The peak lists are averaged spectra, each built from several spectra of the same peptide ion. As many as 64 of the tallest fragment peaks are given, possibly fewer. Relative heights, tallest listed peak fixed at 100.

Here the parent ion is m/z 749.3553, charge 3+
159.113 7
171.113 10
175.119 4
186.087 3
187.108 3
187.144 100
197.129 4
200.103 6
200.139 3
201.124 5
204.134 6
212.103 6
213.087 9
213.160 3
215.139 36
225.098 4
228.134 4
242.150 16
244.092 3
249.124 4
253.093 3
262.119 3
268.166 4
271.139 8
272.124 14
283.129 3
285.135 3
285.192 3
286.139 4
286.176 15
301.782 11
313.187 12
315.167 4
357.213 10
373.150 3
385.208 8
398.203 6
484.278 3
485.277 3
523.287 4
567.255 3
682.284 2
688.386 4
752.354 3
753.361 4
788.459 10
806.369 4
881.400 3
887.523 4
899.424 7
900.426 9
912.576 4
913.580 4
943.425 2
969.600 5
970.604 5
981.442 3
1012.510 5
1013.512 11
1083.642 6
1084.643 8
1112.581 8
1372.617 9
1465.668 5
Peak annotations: 283.129 = y2 | 567.255 = y4 | 682.284 = y5 | 1372.617 = y11 | 881.400 = y14^2+ | 215.139 = b2 | 286.176 = b3 | 357.213 = b4 | 485.277 = b5 | 197.129 = b2-H2O | 268.166 = b3-H2O | 900.426 = b16-NH3^2+ | 187.144 = a2 | 200.103 = internal-AQ | 213.087 = internal-PD | 213.160 = internal-IV | 225.098 = internal-DH-CO | 249.124 = internal-FT | 253.093 = internal-DH | 262.119 = internal-FN | 271.139 = internal-AAQ | 285.135 = internal-HF
Peptide call: TLAAQFNQPDHEIVDHFTY, probability 99%
Calculated monoisotopic mass: 2245.0440 Da | From protein: Transketolase 2 (tktB, P33570)

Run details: Sample source (organism): Escherichia coli. Which fragmentation method? HCD.